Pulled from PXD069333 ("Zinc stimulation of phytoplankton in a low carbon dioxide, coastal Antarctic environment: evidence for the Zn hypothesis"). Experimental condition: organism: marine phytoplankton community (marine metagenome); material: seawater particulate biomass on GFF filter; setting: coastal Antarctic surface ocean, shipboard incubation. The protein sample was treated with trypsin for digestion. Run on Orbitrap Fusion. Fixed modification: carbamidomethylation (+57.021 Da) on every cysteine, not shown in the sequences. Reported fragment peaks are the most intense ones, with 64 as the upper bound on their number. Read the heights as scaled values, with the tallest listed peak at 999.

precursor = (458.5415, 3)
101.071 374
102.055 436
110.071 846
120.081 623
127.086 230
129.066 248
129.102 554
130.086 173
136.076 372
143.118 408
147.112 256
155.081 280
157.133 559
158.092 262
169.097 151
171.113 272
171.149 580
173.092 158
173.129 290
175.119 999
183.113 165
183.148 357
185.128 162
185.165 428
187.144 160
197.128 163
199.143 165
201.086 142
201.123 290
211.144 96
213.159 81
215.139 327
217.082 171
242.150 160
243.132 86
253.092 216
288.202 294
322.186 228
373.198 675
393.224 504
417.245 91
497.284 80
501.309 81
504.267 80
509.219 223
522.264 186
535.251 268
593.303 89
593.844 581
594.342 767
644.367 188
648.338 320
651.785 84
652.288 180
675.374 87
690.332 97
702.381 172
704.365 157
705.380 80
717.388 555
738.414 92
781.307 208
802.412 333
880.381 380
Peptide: AGIDHGDDAEAFR
Confidence: 99%
Other possibilities: n/a
Precursor mass error: +1.4 ppm
Matched intensity: 32%
Bonds covered: 10 of 12
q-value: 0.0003
Order not fixed by the main ion series: G6-D8
Peak identities: 101.07 = a2; 102.06 = imm. E; 110.07 = imm. H; 120.08 = imm. F; 129.07 = b2; 158.09 = y1-NH3; 175.12 = y1; 242.15 = b3; 322.19 = y2; 393.22 = y3; 509.22 = y9 2+; 522.26 = y4; 593.30 = y5; 651.79 = y12 2+; 781.31 = b8; 880.38 = y8